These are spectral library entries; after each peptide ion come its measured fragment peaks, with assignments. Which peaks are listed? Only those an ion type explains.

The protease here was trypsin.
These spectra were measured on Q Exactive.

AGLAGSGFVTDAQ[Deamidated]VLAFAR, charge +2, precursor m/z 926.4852
143.118	7 [GL-CO internal],
157.134	6 [LA-CO internal],
171.113	7 [GL internal],
175.119	22 [y1],
185.128	11 [LA internal],
201.123	8 [VT internal],
219.113	10 [AF internal],
242.150	45 [b3],
246.155	8 [y2],
300.154	10 [AQ[Deamidated]V internal],
313.187	8 [b4],
393.225	15 [y3],
439.231	7 [b6-H2O],
464.260	16 [y4],
496.250	7 [b7-H2O],
577.348	16 [y5],
633.334	8 [a8],
643.319	12 [b8-H2O],
661.328	7 [b8],
676.417	15 [y6],
876.492	48 [y8],
991.518	33 [y9],
1092.566	100 [y10],
1191.636	71 [y11],
1338.706	37 [y12],
1395.727	54 [y13],
1482.764	28 [y14],
1539.778	51 [y15],
1610.820	23 [y16]
Reliability: near certain

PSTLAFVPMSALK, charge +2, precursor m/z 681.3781
120.081	22 [immonium F],
129.102	19 [y1-H2O],
130.087	8 [y1-NH3],
147.113	18 [y1],
157.097	26 [a2],
167.081	24 [b2-H2O],
169.133	8 [VP-CO internal],
185.092	28 [b2],
185.128	3 [LA internal],
187.144	11 [TL-CO internal],
197.128	9 [VP internal],
215.139	14 [TL internal],
229.100	5 [PM internal],
260.197	6 [y2],
268.129	72 [b3-H2O],
268.165	8 [TLA-H2O internal],
286.139	40 [b3],
286.175	6 [TLA internal],
298.121	6 [PMS-H2O internal],
316.133	10 [PMS internal],
331.234	7 [y3],
371.229	16 [a4],
381.212	12 [b4-H2O],
387.169	15 [PMSA internal],
399.224	14 [b4],
418.267	13 [y4],
442.266	11 [a5],
452.248	6 [b5-H2O],
470.260	11 [b5],
500.253	16 [PMSAL internal],
599.323	6 [b6-H2O],
617.328	9 [b6],
646.359	100 [y6],
745.428	27 [y7],
892.493	34 [y8],
963.531	38 [y9],
1076.615	13 [y10]
Reliability: near certain

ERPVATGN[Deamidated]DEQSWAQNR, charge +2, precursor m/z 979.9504
158.093	3 [y1-NH3],
159.091	4 [immonium W],
169.134	9 [PV-CO internal],
175.119	17 [y1],
197.129	3 [PV internal],
200.104	2 [AQ internal],
268.140	3 [b2-H2O],
268.166	3 [PVA internal],
269.124	37 [b2-NH3],
272.134	5 [y2-NH3],
286.152	25 [b2],
289.163	4 [y2],
417.219	3 [y3],
553.311	8 [b5],
826.401	53 [b8],
889.422	9 [y7],
906.914	8 [y16-NH3 2+],
915.431	25 [y16 2+],
923.426	4 [b9-H2O],
941.435	32 [b9],
970.945	100 [p-H2O 2+],
1018.473	39 [y8],
1070.479	9 [b10],
1133.500	60 [y9],
1248.522	8 [y10],
1305.548	8 [y11],
1406.604	12 [y12],
1477.636	11 [y13],
1542.697	4 [b14],
1673.755	34 [y15],
1784.778	8 [b16]
Reliability: near certain